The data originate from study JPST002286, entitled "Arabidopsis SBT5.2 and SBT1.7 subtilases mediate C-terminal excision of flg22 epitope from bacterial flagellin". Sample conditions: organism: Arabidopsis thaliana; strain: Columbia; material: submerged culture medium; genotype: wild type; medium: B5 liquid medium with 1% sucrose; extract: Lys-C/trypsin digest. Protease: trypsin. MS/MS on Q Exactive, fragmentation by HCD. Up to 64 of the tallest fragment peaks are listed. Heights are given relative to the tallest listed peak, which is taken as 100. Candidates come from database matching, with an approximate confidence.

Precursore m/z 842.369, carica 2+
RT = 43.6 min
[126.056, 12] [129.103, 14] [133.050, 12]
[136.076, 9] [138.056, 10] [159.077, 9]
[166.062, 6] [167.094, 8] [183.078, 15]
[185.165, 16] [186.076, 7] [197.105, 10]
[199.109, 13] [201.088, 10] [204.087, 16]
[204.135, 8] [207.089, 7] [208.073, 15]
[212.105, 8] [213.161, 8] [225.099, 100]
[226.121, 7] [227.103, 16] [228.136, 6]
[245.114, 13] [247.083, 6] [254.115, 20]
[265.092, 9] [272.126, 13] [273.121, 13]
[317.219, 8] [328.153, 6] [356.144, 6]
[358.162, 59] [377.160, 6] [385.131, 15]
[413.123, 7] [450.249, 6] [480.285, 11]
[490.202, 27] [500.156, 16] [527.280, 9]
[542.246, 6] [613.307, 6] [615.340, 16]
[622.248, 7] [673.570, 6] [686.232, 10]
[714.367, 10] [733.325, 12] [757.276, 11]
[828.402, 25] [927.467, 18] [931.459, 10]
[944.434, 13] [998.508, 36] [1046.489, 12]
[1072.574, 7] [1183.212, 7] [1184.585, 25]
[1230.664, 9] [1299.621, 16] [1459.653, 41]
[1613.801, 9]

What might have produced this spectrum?
SHC(cam)DWAVNTYFQR (99%)

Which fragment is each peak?
b2	225.099
y11	1459.653
y8	998.508
y9	1184.585
y6	828.402
y7	927.467
y10	1299.621
b4	500.156
b3	385.131
b6	757.276
a2	197.105
b5	686.232
y5	714.367
imm. Y	136.076
internal HC(cam)D	413.123
b2-H2O	207.089
y4	613.307
y3	450.249

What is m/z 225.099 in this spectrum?
m/z 225.099 is due to b2, that is, the first 2 residues (SH), charge 1+.

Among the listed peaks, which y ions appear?
y3, y4, y5, y6, y7, y8, y9, y10 and y11.